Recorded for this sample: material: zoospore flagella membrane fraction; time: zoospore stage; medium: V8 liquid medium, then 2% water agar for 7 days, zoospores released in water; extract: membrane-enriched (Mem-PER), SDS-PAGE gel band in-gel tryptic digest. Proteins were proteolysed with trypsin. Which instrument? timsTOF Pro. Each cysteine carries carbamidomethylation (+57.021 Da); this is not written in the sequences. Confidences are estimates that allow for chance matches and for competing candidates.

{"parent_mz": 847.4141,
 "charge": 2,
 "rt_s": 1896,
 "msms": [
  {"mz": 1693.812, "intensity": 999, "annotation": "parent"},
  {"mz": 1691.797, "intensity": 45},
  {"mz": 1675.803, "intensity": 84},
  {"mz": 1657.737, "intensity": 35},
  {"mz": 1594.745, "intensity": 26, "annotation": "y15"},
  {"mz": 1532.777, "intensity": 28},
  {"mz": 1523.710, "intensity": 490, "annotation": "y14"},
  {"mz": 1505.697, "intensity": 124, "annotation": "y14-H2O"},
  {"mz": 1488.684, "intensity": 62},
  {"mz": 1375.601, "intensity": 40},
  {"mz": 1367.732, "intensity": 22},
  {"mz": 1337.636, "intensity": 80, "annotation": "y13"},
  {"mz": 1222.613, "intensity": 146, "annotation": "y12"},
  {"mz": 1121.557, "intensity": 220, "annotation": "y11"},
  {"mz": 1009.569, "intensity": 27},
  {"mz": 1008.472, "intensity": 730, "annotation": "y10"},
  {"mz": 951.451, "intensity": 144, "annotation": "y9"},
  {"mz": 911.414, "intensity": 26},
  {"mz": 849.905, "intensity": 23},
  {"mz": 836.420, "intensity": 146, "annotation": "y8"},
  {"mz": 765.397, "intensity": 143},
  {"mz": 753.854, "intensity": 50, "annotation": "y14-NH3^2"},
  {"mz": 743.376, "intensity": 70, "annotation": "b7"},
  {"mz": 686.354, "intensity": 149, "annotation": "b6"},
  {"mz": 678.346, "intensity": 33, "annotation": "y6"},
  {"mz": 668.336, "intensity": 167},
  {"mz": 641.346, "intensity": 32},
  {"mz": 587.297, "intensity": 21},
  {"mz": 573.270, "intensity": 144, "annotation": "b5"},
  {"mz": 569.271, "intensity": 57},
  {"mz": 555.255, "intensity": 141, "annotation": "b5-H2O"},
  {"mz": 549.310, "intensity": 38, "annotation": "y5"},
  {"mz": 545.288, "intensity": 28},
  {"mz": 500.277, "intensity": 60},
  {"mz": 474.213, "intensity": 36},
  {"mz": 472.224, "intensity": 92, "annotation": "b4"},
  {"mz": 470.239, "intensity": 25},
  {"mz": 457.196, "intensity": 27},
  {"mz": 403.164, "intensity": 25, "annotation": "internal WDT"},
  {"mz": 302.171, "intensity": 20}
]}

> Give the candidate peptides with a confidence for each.
VAWDTIGDASESAMIK
Confidence: 99%

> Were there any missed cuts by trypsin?
No missed cleavages.

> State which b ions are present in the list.
b4, b5, b6 and b7.

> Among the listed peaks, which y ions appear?
y5, y6, y8, y9, y10, y11, y12, y13, y14 and y15.

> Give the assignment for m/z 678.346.
The identity of the m/z 678.346 peak is y6: the last 6 residues (ESAMIK), charge 1+.